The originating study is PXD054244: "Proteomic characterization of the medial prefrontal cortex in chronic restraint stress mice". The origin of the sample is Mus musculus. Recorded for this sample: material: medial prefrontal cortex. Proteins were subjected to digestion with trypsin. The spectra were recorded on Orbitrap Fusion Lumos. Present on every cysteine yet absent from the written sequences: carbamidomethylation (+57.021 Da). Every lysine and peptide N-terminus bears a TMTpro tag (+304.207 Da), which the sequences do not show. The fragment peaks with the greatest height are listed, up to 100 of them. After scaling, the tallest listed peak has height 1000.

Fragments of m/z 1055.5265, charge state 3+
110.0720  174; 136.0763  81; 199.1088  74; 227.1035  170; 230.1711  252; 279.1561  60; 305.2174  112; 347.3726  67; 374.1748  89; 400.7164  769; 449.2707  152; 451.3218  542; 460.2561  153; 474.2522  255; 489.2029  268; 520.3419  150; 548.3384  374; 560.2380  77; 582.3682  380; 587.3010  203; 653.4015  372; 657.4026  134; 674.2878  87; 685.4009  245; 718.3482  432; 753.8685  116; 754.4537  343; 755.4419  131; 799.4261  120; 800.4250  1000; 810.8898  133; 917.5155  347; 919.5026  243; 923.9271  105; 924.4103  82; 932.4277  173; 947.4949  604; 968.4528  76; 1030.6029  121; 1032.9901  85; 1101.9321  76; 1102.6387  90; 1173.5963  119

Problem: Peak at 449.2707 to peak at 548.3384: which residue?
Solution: The gap equals 99.0677 and corresponds to valine (V), which has a residue mass of 99.0684.

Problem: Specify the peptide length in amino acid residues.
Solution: 23 residues in total.

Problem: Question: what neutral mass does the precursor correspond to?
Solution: By the relation M = (m/z − 1.00728) × 3, M is 3163.558 Da.

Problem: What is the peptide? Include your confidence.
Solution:
  GSVHDFPEFDANQDAEALYTAMK (prob. 99%)

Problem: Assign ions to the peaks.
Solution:
110.0720 → H immonium
136.0763 → Y immonium
199.1088 → internal PE-CO
227.1035 → internal PE
305.2174 → intact tag
374.1748 → internal FPE
400.7164 → b5++
449.2707 → b2
451.3218 → y1
474.2522 → b6++
489.2029 → internal DFPE
520.3419 → a3
548.3384 → b3
560.2380 → internal PEFDA
582.3682 → y2
587.3010 → b8++
653.4015 → y3
657.4026 → a4
685.4009 → b4
718.3482 → b10++
753.8685 → b11++
754.4537 → y4
800.4250 → b5
810.8898 → b12++
917.5155 → y5
919.5026 → a6
923.9271 → b14-NH3++
932.4277 → b14++
947.4949 → b6
1030.6029 → y6
1173.5963 → b8

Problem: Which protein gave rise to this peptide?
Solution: Annexin A6 (Anxa6, P14824), residues 12 to 34 (shared; other genes: 1).